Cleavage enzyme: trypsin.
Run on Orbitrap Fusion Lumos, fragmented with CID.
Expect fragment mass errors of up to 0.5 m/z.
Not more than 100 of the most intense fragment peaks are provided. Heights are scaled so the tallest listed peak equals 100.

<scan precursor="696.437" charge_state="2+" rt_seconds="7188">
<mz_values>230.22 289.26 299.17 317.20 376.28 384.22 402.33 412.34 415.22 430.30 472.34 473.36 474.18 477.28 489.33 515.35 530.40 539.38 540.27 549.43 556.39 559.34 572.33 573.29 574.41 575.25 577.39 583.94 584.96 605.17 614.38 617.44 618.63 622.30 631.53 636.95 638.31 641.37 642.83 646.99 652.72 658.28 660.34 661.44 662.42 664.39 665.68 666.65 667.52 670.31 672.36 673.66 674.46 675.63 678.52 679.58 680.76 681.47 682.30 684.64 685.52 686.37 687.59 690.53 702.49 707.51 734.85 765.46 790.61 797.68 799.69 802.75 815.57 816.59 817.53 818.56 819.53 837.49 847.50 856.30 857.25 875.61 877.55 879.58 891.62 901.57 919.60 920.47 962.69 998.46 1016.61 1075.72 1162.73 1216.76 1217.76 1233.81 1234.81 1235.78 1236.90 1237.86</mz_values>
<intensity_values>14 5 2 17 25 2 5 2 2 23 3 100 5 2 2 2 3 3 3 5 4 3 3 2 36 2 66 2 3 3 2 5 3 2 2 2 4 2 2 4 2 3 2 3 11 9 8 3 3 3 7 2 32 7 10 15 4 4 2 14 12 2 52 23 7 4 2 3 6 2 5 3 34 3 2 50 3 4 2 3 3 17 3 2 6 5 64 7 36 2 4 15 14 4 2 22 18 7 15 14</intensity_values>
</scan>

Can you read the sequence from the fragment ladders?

The uncharged mass of the precursor at m/z 696.437 (2+) is 1390.859 Da.

y ladder (C-terminus first), start = water + proton (19.018):
y1 376.28: +357.26 = K(+229.16)
y2 473.36: +97.08 = P
y3 574.41: +101.05 = T
y4 702.49: +128.08 = Q
y5 815.57: +113.08 = L/I
y6 962.69: +147.12 = F
y7 1075.72: +113.03 = L/I
Going from the last y ion to the whole peptide (MH+): 316.15 = S with the terminal +229.16

b series, read from the N-terminus, beginning at a proton (1.007):
b1 317.20: +316.19 = S with the terminal +229.16
b2 430.30: +113.10 = L/I
b3 577.39: +147.09 = F
b4 690.53: +113.14 = L/I
b5 818.56: +128.03 = Q
b6 919.60: +101.04 = T
b7 1016.61: +97.01 = P
How far from the last b ion to MH+ minus water? 357.25 = K(+229.16)

This spectrum was matched to [TMT6plex]-SLFLQTPK[TMT6plex], which has a computed mass of 1390.859 Da. Telling L from I takes more than these masses.

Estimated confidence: 0.99
Identified fragments: a1 (289.26) | b1 (317.20) | y1 (376.28) | a2 (402.33) | b2-H2O (412.34) | b2 (430.30) | y2 (473.36) | y2 13C (474.18) | a3 (549.43) | y3-H2O (556.39) | b3-H2O (559.34) | y3 (574.41) | y3 13C (575.25) | b3 (577.39) | prec-H2O^2 (687.59) | b4 (690.53) | y4 (702.49) | y5 (815.57) | y5 13C (816.59) | b5 (818.56) | b5 13C (819.53) | a6 (891.62) | b6-H2O (901.57) | b6 (919.60) | b6 13C (920.47) | y6 (962.69) | b7 (1016.61) | y7 (1075.72)